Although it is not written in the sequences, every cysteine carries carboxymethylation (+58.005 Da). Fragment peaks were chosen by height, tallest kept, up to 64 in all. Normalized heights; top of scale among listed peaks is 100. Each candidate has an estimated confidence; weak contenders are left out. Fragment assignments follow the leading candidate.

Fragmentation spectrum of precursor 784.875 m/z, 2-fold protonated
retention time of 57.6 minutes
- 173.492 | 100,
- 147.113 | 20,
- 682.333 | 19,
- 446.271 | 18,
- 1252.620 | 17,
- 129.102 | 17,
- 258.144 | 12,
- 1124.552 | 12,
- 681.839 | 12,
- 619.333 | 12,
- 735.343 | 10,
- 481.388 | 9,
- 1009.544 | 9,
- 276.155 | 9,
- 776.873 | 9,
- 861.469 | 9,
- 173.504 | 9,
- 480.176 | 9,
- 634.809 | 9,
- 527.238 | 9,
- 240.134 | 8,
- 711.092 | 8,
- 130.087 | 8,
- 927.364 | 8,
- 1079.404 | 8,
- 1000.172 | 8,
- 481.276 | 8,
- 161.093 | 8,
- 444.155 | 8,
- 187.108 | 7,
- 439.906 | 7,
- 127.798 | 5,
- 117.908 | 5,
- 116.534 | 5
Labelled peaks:
y1	147.113
y2	276.155
y5	619.333
y7	861.469
y10	1252.620
y1-H2O	129.102
y1-NH3	130.087
y2-H2O	258.144
y11-H2O^2	681.839
y11-NH3^2	682.333
a2	161.093
Ranking:
1. TSQEDFNKTELEK: fairly high
Mods: none | Calculated mass: 1567.7366 Da | Protein's organism: Homo sapiens | Measured neutral mass: 1567.735 Da | Residues whose order the peaks leave open: T1-Q3, E4-F6, N7-K8, T9-L11

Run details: Source species: Homo sapiens. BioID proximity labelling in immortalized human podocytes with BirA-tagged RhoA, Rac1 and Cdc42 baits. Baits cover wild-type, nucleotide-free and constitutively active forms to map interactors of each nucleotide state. The sample: material: immortalized podocytes, streptavidin pulldown; treatment: BioID bait Rac1; genotype: wild type. Protease: trypsin. The spectra were recorded on Orbitrap Fusion.